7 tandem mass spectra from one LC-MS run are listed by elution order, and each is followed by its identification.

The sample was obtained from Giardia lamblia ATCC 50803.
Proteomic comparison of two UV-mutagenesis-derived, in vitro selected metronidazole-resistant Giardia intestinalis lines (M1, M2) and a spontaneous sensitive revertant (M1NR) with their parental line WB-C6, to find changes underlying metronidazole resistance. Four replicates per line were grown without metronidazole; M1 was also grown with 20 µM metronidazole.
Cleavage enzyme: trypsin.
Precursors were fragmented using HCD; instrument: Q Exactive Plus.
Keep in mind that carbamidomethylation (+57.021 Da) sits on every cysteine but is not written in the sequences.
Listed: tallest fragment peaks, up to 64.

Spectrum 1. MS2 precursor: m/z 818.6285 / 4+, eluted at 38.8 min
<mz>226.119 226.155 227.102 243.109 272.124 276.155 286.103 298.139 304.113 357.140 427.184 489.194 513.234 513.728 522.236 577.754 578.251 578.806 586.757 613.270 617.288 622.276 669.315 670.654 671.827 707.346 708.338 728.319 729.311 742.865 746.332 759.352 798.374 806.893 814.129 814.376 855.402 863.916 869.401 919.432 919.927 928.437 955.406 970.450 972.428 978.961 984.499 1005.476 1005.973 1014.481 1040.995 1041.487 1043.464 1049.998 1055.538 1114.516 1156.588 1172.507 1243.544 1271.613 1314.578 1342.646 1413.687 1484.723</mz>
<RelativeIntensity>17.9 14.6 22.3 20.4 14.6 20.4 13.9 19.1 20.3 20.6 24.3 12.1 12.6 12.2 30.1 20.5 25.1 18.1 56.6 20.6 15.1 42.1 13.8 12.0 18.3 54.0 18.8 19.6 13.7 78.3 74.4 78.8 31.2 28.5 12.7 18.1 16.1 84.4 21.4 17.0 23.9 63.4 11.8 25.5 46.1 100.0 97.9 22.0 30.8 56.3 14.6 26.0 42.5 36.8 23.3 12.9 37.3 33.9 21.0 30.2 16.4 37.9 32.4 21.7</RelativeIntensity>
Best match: SDTANKEPEAEAATENQAAADTAPKPEQEEK at M+1
Match probability: 0.99
Other possibilities: nothing close
Elemental formula: C133H212N38O58; Bonds covered: 21 of 30; Order not fixed by the main ion series: S1-T3, A4-N5, P8-E9, P24-K25, P26-E29, E30-K31
Annotated peaks:
- y2, 276.155
- y6, 759.352
- y8, 984.499
- y9, 1055.538
- y10, 1156.588
- y11, 1271.613
- y12, 1342.646
- y12^2, 671.827
- y13, 1413.687
- y13^2, 707.346
- y14, 1484.723
- y14^2, 742.865
- y15^2, 806.893
- y16^2, 863.916
- y17^2, 928.437
- y18^2, 978.961
- y19^2, 1014.481
- y20^2, 1049.998
- y21^2, 1114.516
- b3, 304.113
- b5, 489.194
- b6, 617.288
- b7, 746.332
- b9, 972.428
- b10, 1043.464
- b10^2, 522.236
- b11, 1172.507
- b11^2, 586.757
- b12, 1243.544
- b12^2, 622.276
- b13, 1314.578
- y15-NH3^2, 798.374
- y16-NH3^2, 855.402
- y17-H2O^2, 919.432
- y17-NH3^2, 919.927
- y18-NH3^2, 970.450
- y19-H2O^2, 1005.476
- y19-NH3^2, 1005.973
- y20-H2O^2, 1040.995
- y20-NH3^2, 1041.487
- b3-H2O, 286.103
- b4-H2O, 357.140
- b7-H2O, 728.319
- b7-NH3, 729.311
- b9-NH3, 955.406
- b10-H2O^2, 513.234
- b10-NH3^2, 513.728
- b11-H2O^2, 577.754
- b12-H2O^2, 613.270
- int PK, 226.155
- int EP, 227.102
- int NQ, 243.109
- int AEA, 272.124
- int PEA, 298.139
- int EPEA, 427.184
- b11-H2O^2 13C, 578.251

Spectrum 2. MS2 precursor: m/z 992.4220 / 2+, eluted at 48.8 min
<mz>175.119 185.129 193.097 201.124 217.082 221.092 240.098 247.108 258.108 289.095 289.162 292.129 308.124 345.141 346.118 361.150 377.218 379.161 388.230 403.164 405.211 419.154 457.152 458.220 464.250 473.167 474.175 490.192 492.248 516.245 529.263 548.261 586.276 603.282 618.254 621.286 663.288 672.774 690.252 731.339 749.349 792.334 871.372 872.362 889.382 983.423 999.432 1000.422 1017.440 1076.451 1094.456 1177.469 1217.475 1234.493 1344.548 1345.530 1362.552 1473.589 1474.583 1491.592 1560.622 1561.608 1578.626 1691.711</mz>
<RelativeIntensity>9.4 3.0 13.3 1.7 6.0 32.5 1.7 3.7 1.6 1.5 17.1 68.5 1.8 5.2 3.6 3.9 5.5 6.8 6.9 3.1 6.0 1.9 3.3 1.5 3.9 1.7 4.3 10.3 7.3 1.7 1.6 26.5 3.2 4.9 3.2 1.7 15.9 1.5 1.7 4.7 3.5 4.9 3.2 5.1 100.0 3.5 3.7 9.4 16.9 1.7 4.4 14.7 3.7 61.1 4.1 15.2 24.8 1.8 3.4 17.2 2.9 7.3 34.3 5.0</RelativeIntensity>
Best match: GYALSEQGCQPEDCVNR at M+1
Match probability: 0.99
Other possibilities: nothing close
Elemental formula: C79H123N25O31S2; Bonds covered: 15 of 16; Order not fixed by the main ion series: G1-Y2
Annotated peaks:
- y1, 175.119
- y2, 289.162
- y3, 388.230
- y4, 548.261
- y5, 663.288
- y6, 792.334
- y7, 889.382
- y8, 1017.440
- y9, 1177.469
- y10, 1234.493
- y11, 1362.552
- y12, 1491.592
- y13, 1578.626
- y14, 1691.711
- b2, 221.092
- b3, 292.129
- b4, 405.211
- b5, 492.248
- b6, 621.286
- b7, 749.349
- b10, 1094.456
- y7-H2O, 871.372
- y7-NH3, 872.362
- y8-H2O, 999.432
- y8-NH3, 1000.422
- y10-NH3, 1217.475
- y11-H2O, 1344.548
- y11-NH3, 1345.530
- y11-H2O^2, 672.774
- y12-H2O, 1473.589
- y13-H2O, 1560.622
- y13-NH3, 1561.608
- b6-H2O, 603.282
- b7-H2O, 731.339
- b10-H2O, 1076.451
- a2, 193.097
- a4, 377.218
- a5, 464.250
- int AL, 185.129
- int LS, 201.124
- int SE, 217.082
- int EQ-H2O, 240.098
- int EQ, 258.108
- int CQ, 289.095
- int SEQ, 345.141
- int QGC, 346.118
- int QGCQ, 474.175
- y12-H2O 13C, 1474.583

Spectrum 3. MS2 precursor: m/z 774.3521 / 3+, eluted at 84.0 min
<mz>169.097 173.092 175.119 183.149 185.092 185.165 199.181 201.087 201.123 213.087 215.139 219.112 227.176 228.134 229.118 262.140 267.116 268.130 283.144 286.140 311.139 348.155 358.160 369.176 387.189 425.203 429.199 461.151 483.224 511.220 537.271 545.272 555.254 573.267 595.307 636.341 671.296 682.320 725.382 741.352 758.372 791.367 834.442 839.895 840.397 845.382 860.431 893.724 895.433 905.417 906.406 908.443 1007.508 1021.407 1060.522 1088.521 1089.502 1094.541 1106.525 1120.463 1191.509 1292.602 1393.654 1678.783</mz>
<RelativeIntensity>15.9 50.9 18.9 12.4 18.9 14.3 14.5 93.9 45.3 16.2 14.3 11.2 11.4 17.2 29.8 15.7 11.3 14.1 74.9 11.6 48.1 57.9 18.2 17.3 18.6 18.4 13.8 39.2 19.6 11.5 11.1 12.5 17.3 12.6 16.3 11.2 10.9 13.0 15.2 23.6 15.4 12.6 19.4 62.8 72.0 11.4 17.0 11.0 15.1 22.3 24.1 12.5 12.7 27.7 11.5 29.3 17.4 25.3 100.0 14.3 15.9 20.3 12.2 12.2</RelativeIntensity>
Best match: AEFYMPSTTWPNHYGIYDK at M+1
Match probability: 0.99
Other possibilities: nothing close
Elemental formula: C109H146N24O31S; Bonds covered: 13 of 18; Order not fixed by the main ion series: A1-E2, S7-T8, P11-N12, G15-I16, D18-K19
Annotated peaks:
- y2, 262.140
- y3, 425.203
- y5, 595.307
- y6, 758.372
- y7, 895.433
- y9, 1106.525
- y10, 1292.602
- y11, 1393.654
- y13^2, 791.367
- y14, 1678.783
- y14^2, 839.895
- y15^2, 905.417
- b2, 201.087
- b3, 348.155
- b4, 511.220
- y6-NH3, 741.352
- y9-H2O, 1088.521
- y9-NH3, 1089.502
- a2, 173.092
- a4, 483.224
- int PS, 185.092
- int PST-H2O, 268.130
- int FY-CO, 283.144
- int PST, 286.140
- int FY, 311.139
- int PSTT, 387.189
- int PSTTW, 573.267
- y14^2 13C, 840.397

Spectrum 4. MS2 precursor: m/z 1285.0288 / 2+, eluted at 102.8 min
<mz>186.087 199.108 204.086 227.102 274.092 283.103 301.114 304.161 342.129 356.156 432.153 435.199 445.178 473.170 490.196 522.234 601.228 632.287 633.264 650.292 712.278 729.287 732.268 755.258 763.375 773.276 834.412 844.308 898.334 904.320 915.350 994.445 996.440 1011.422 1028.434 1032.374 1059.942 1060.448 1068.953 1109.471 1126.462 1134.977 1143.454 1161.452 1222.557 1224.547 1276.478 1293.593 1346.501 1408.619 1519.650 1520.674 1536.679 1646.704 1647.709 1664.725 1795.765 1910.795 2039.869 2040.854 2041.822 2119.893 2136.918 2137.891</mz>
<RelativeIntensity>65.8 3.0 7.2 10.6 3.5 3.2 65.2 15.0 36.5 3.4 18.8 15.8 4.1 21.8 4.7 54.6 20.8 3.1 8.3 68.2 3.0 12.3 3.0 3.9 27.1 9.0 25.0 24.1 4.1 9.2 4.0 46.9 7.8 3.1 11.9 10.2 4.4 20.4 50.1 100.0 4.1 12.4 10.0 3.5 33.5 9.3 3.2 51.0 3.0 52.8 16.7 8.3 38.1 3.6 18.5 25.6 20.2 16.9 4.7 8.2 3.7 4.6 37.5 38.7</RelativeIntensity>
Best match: NADMPEDMQQDAIDCAIQSMER at M+1
Match probability: 0.99
Other possibilities: nothing close
Elemental formula: C100H162N30O41S4; Bonds covered: 18 of 21; Order not fixed by the main ion series: N1-A2, P5-E6, E21-R22
Annotated peaks:
- y2, 304.161
- y3, 435.199
- y4, 522.234
- y5, 650.292
- y6, 763.375
- y7, 834.412
- y8, 994.445
- y9, 1109.471
- y10, 1222.557
- y11, 1293.593
- y12, 1408.619
- y13, 1536.679
- y14, 1664.725
- y15, 1795.765
- y16, 1910.795
- y18, 2136.918
- y18^2, 1068.953
- b2, 186.087
- b3, 301.114
- b4, 432.153
- b7, 773.276
- b8, 904.320
- b9, 1032.374
- b12, 1346.501
- y5-H2O, 632.287
- y5-NH3, 633.264
- y13-NH3, 1519.650
- y14-NH3, 1647.709
- y17-H2O^2, 1011.422
- y18-H2O^2, 1059.942
- y18-NH3^2, 1060.448
- b3-H2O, 283.103
- b7-H2O, 755.258
- int PE-CO, 199.108
- int PE, 227.102
- int PED, 342.129
- int DMPE, 473.170
- int PEDMQ, 601.228
- int PEDMQQ, 729.287

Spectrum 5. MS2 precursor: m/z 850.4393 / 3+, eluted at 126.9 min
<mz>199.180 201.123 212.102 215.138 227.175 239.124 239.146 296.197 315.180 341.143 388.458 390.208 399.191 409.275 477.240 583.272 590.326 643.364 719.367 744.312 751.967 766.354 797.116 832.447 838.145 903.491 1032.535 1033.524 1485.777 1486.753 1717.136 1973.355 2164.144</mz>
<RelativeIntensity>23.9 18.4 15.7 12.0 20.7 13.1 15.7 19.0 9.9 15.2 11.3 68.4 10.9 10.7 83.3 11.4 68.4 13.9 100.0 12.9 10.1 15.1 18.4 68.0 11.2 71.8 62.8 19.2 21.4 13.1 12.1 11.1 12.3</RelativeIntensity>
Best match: ILSITDIFCPNELEALEISGTGR at M+1
Match probability: 0.90
Other possibilities: nothing close
Elemental formula: C111H182N28O38S; Bonds covered: 9 of 22; Order not fixed by the main ion series: S3-D6, I7-L13, G20-R23
Annotated peaks:
- y4, 390.208
- y5, 477.240
- y5^2, 239.124
- y6, 590.326
- y7, 719.367
- y8, 832.447
- y9, 903.491
- y10, 1032.535
- b2, 227.175
- b6, 643.364
- y3-H2O, 315.180
- b3-H2O, 296.197
- b4-H2O, 409.275
- a2, 199.180
- int LS, 201.123
- int PN, 212.102
- int IT, 215.138
- int PNE, 341.143
- int PNELE, 583.272

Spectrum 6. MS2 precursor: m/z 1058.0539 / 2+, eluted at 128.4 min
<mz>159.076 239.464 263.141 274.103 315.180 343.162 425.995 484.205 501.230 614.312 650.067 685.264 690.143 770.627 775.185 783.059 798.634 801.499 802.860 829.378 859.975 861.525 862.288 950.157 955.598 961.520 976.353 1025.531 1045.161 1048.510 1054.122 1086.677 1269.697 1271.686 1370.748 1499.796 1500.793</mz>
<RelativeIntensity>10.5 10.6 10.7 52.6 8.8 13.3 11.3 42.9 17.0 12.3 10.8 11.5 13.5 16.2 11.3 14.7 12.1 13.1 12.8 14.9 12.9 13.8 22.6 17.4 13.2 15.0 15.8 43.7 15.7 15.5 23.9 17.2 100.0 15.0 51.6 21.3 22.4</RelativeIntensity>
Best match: SADINLETPIEEIADEIIK at M+2
Match probability: 0.90
Other possibilities: nothing close
Elemental formula: C92H153N21O35; Bonds covered: 6 of 18; Order not fixed by the main ion series: S1-A2, I4-N5, P9-K19
Annotated peaks:
- y11, 1269.697
- y12, 1370.748
- y13, 1499.796
- b2, 159.076
- b3, 274.103
- b5, 501.230
- b6, 614.312
- b5-NH3, 484.205
- int DIN, 343.162
- y13 13C, 1500.793

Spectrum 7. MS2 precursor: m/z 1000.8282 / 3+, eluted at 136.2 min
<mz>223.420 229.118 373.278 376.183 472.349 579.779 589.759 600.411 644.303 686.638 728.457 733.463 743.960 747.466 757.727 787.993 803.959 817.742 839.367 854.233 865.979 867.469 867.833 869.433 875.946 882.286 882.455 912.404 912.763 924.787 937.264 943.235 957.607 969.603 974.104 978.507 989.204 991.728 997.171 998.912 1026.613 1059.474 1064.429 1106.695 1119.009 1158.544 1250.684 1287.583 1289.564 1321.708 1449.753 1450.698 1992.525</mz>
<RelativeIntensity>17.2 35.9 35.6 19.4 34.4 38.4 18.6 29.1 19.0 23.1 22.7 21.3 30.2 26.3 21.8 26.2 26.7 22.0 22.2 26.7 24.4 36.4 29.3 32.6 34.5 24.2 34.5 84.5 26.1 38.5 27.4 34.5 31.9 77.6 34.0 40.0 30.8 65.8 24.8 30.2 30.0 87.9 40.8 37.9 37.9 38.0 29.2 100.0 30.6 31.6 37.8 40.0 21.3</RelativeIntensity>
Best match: HLMMVDNAFVEYVEADYEELGAVLLK at M+2
Match probability: 0.90
Other possibilities: nothing close
Elemental formula: C136H208N30O42S2; Bonds covered: 8 of 25; Order not fixed by the main ion series: H1-A8, Y12-V13, E14-L20, G21-A22, L24-K26
Annotated peaks:
- y3, 373.278
- y4, 472.349
- y6, 600.411
- y13, 1449.753
- b8, 912.404
- b9, 1059.474
- b10, 1158.544
- b10^2, 579.779
- b11, 1287.583
- b11^2, 644.303